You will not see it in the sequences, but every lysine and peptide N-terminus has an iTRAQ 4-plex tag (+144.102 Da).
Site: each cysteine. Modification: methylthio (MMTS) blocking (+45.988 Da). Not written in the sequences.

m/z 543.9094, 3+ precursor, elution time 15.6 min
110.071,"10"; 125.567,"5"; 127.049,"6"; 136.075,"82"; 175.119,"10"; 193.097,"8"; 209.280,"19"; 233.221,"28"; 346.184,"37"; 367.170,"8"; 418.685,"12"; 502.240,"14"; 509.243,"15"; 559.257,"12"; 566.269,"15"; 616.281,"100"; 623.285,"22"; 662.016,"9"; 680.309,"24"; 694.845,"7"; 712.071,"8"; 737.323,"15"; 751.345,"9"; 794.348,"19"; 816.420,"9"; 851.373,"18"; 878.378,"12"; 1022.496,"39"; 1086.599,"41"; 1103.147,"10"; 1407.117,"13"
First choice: EGGGGGGYGGGGGGYGGGR
Posterior probability: 99%
Elemental formula: C63[13C]3H96N23[15N]O25 | Calculated monoisotopic mass: 1628.7049 Da | Mass error: +0.9 ppm | Intensity explained: 60% | Bond coverage: 12 of 18 | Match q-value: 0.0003 | Neutral mass: 1628.706 Da | Order not fixed by the main ion series: E1-G5
Fragment matches:
136.075 imm(Y)
175.119 y1
346.184 y4
502.240 b5
509.243 y5
559.257 b6
566.269 y6
616.281 b7
623.285 y7
680.309 y8
737.323 y9
794.348 y10
851.373 y11

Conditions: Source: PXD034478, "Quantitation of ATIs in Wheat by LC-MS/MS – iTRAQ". The study's record names Triticum aestivum and Triticum turgidum subsp. durum. Recorded for this sample: material: wholemeal flour (grain); extract: total extractable protein (50% 1-propanol, Tris-HCl, DTT), tryptic peptides; itraq mix: control cultivar (114, 116) and ATI-silenced line (115, 117). Proteolytic enzyme: trypsin. Which instrument? Q Exactive HF.